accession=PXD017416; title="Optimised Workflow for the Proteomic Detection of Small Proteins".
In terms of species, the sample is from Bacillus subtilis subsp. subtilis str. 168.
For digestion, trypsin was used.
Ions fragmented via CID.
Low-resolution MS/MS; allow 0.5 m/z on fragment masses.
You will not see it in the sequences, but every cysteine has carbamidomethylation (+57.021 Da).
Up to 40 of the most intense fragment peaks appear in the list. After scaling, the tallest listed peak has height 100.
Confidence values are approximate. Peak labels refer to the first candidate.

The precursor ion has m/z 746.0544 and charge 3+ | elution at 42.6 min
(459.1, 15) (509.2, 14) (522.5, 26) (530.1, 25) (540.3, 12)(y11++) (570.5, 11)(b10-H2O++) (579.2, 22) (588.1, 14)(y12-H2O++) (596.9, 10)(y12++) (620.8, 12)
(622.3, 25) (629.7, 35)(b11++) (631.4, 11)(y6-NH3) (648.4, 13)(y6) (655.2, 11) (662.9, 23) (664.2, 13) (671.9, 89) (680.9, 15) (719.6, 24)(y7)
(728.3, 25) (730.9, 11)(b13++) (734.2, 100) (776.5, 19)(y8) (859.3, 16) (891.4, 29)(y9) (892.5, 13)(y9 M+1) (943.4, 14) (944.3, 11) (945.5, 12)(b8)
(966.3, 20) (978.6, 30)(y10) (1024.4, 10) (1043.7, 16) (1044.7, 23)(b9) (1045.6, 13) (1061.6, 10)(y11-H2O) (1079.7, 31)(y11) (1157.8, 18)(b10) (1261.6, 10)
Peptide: AVIERFNN(deam)VLTSN(deam)GAEITGTK (unlikely) or AVIER(cit)FNNVLTSN(deam)GAEITGTK (unlikely) or AVIERFN(deam)NVLTSN(deam)GAEITGTK (unlikely)
The doubt is over which residue is modified.